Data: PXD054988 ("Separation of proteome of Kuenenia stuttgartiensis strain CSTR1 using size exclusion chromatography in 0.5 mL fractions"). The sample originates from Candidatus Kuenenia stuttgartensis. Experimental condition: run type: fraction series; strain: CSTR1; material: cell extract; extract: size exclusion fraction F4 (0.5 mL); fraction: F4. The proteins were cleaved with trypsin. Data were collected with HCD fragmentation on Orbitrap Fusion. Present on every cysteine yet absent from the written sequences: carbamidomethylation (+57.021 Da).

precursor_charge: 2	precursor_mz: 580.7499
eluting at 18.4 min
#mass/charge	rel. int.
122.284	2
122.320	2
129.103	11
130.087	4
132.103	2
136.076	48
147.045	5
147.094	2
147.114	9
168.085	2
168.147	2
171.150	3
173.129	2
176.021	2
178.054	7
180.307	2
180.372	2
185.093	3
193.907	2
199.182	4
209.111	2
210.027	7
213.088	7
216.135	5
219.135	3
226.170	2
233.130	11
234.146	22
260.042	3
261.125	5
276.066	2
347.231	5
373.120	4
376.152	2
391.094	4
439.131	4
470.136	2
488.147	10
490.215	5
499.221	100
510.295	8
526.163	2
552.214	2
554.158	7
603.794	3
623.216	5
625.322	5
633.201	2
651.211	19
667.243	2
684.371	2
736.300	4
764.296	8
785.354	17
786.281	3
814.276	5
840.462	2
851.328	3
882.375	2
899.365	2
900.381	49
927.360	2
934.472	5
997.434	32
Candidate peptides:
* YPDCDYISK (confidence 99%)
Modifications: only the fixed ones; Chemical formula: C51H73N11O18S; Precursor error: -0.3 ppm; Intensity explained: 85%; Source protein: DNA topoisomerase 1 (topA, Q1PYZ6); Position in protein: 745-753; Taxon: Kuenenia stuttgartiensis; Residues whose order the peaks leave open: none
Peak assignments: [(129.10, "y1-H2O"), (130.09, "y1-NH3"), (136.08, "imm Y"), (147.11, "y1"), (185.09, "internal-PD-CO"), (213.09, "internal-PD"), (216.14, "y2-H2O"), (233.13, "a2"), (234.15, "y2"), (261.13, "b2"), (276.07, "internal-DC"), (347.23, "y3"), (373.12, "internal-PDC"), (376.15, "b3"), (391.09, "internal-DCD"), (439.13, "internal-CDY"), (488.15, "internal-PDCD"), (490.22, "y8-H2O++"), (499.22, "y8++"), (510.30, "y4"), (552.21, "internal-CDYI"), (554.16, "internal-DCDY"), (623.22, "a5"), (625.32, "y5"), (633.20, "b5-H2O"), (651.21, "b5"), (764.30, "internal-PDCDYI"), (785.35, "y6"), (786.28, "a6"), (814.28, "b6"), (882.38, "y7-H2O"), (899.37, "a7"), (900.38, "y7"), (927.36, "b7"), (997.43, "y8")]